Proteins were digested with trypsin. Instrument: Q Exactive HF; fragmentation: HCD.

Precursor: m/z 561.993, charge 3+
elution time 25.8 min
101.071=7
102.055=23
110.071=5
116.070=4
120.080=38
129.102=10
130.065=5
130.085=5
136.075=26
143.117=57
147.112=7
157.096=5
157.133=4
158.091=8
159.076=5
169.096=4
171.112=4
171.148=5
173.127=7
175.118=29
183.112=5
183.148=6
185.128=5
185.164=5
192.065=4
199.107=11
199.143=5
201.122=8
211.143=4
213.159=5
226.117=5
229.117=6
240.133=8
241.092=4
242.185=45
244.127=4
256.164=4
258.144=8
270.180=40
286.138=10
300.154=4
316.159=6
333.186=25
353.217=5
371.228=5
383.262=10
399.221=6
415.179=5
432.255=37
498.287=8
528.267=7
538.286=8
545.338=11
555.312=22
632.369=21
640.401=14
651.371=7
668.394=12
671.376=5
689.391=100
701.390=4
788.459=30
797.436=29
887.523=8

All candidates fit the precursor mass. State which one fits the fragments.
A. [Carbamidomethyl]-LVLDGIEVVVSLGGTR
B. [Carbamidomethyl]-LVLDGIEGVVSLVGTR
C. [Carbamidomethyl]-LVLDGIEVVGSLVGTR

Pick C, [Carbamidomethyl]-LVLDGIEVVGSLVGTR. How many b and y ions does each candidate match? 12 for A, 13 for B and 15 for C.

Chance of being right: 85%
Peak assignments: 689.391 y7; 143.117 a1; 242.185 a2; 270.180 b2; 432.255 y4; 788.459 y8; 797.436 b7; 175.118 y1; 333.186 y3; 102.055 immonium E; 555.312 b5; 632.369 y6; 640.401 a6; 668.394 b6; 545.338 y5; 129.102 internal-VG-CO; 383.262 b3; 286.138 internal-LDG; 201.122 internal-SL; 498.287 b4; 158.091 y1-NH3; 887.523 y9; 258.144 internal-GSL; 240.133 internal-GSL-H2O; 173.127 internal-SL-CO; 229.117 internal-LD; 316.159 y3-NH3; 399.221 internal-LDGI; 183.112 internal-SL-H2O; 171.148 internal-VV-CO; 157.096 internal-VG; 671.376 y7-H2O; 415.179 internal-DGIE; 159.076 internal-GT; 185.164 internal-VL-CO; 371.228 internal-LVGT; 199.143 internal-VV; 213.159 internal-VL; 226.117 internal-VGS-H2O; 244.127 internal-VGS; 256.164 internal-VVG; 171.112 b1; 300.154 internal-GIE